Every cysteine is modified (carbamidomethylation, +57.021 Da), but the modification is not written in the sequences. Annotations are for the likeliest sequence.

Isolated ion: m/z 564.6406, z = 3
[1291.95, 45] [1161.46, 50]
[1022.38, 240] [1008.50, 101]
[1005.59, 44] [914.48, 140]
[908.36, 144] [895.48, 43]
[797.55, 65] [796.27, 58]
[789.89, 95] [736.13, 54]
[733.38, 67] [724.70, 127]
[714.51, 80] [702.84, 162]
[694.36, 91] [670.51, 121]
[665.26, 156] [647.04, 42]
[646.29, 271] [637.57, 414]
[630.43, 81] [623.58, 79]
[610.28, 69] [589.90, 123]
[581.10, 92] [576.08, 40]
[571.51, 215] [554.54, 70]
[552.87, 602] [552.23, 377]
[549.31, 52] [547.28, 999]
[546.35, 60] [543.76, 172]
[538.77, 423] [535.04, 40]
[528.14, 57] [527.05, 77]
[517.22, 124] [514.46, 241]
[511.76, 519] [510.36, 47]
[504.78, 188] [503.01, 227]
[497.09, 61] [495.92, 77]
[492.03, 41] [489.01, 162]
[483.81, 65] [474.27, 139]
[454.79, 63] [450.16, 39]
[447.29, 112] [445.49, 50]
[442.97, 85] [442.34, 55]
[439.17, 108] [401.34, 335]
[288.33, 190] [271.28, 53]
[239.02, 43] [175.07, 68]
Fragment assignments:
175.07 → y1
271.28 → y2-NH3
288.33 → y2
401.34 → y3
454.79 → b9^2
503.01 → b10-H2O^2
511.76 → b10^2
514.46 → y4 or y10^2
527.05 → y15^3
552.23 → b11-H2O^2
554.54 → y5-NH3
571.51 → y5
581.10 → b12-H2O^2
589.90 → b12^2
637.57 → b13-H2O^2
646.29 → b13^2
665.26 → b6
670.51 → y6
702.84 → b14^2
724.70 → y14-H2O^2
733.38 → y14^2
789.89 → y15^2
908.36 → b9
1022.38 → b10
Hits:
  ILDHGEAGDNVGLLLR - 0.99
Mass error: -0.2 ppm
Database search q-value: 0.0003
Taxon: Oryza sativa

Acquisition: Material from Oryza sativa was analysed. The enzyme used for digestion was trypsin. Data acquired on LTQ Orbitrap. Low-resolution MS/MS; allow 0.5 m/z on fragment masses.